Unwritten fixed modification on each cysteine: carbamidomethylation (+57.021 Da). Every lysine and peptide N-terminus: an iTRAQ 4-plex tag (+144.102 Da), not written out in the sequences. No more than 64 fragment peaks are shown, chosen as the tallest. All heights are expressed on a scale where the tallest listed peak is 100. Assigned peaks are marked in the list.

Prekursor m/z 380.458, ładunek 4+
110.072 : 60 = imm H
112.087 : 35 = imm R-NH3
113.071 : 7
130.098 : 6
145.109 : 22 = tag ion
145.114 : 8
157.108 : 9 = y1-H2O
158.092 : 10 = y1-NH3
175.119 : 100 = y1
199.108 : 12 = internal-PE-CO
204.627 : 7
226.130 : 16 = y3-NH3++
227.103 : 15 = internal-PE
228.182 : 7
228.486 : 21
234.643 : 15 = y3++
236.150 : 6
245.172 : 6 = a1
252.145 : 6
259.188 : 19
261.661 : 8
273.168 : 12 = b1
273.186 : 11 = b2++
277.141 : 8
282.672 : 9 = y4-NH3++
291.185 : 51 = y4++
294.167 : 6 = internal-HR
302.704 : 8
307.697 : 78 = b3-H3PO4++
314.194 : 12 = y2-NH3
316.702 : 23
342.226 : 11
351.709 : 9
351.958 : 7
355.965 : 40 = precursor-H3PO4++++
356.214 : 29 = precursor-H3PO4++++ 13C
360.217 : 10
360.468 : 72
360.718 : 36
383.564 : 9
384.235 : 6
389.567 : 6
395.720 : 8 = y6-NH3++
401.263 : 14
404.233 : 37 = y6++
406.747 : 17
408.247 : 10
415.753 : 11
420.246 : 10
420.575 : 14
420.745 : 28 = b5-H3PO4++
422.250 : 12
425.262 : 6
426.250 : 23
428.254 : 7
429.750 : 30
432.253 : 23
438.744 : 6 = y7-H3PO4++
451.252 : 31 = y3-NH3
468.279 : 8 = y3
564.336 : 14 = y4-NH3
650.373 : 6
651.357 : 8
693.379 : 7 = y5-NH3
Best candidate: QKS[Phospho]PEIHRR (high, 99%)
Formula: C56[13C]6H108N21[15N]2O19P
Calculated monoisotopic mass: 1517.8071 Da
Matched intensity: 58%
Cleavages seen: 6 of 8
Protein's organism: Mus musculus
Precursor neutral mass: 1517.803 Da
Order taken from the database: P4-E5, H7-R8

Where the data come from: The sample analysed here came from Mus musculus. The study asks how type I interferon (IFN-α) changes protein phosphorylation in the brain. Primary mouse microglia and astrocytes were treated with IFN-α for 0, 5, 15 and 30 min, and cerebella of transgenic GIFN39 mice with brain-targeted IFN-α production were compared with wild-type mice. Conditions were multiplexed with isobaric labels, and peptides were split into phospho-enriched and non-phosphorylated populations with HILIC fractionation. The sample: material: primary astrocytes; extract: singly phosphorylated peptides; fraction: 2. Proteins were digested with trypsin. Note that the instrument was Q Exactive.